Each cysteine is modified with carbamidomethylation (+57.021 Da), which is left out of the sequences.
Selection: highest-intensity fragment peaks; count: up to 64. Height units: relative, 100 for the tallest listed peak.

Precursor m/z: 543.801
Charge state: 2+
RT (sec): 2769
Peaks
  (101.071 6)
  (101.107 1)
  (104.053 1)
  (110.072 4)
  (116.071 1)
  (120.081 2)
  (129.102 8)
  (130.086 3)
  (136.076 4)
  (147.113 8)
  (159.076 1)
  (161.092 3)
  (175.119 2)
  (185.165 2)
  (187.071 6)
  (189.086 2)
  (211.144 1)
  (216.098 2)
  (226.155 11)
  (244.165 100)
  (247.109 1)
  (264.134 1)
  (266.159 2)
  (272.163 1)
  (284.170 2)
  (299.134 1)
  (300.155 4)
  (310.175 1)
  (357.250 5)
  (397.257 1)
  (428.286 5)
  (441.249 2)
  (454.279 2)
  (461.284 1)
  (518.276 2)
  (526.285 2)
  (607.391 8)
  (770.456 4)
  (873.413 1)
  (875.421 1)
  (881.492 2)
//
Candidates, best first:
* TSQYPLLHK	99%
PTMs: none
Calculated monoisotopic mass: 1085.5869 Da
Backbone bonds with an ion: 6 of 8
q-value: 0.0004
Neutral mass: 1085.587 Da
Order taken from the database: T1-S2, P5-L6
Matched peaks: 101.07 [Q immonium], 101.11 [K immonium], 110.07 [H immonium], 129.10 [y_1-H2O], 130.09 [y_1-NH3], 136.08 [Y immonium], 147.11 [y_1], 161.09 [a_2], 189.09 [b_2], 266.16 [y_2-H2O], 284.17 [y_2], 299.13 [b_3-H2O], 397.26 [y_3], 441.25 [y_7-NH3 2+], 607.39 [y_5], 770.46 [y_6], 881.49 [y_7-NH3]

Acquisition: Protease used: trypsin. Frag. method: HCD.